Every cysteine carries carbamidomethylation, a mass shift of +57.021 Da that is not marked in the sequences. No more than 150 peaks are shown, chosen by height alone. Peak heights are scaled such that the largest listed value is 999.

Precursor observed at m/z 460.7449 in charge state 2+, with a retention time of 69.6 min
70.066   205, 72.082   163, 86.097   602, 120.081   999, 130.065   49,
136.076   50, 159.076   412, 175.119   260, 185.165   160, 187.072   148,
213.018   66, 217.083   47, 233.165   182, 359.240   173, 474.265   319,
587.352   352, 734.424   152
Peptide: DAFLDLAR [very strong]
PTMs: none; Chemical formula: C41H65N11O13; Theoretical neutral mass: 919.4763 Da; Precursor error: -1.2 ppm
Ion assignments: 175.119 y1; 359.240 y3; 474.265 y4; 587.352 y5; 734.424 y6; 187.072 b2; 159.076 a2; 86.097 Imm-L/I; 120.081 Imm-F

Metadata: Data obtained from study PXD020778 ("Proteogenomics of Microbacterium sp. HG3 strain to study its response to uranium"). The sample was sourced from Microbacterium sp. Sample details: strain: HG3. Proteolysis was carried out with trypsin. Instrument of acquisition: Q Exactive HF.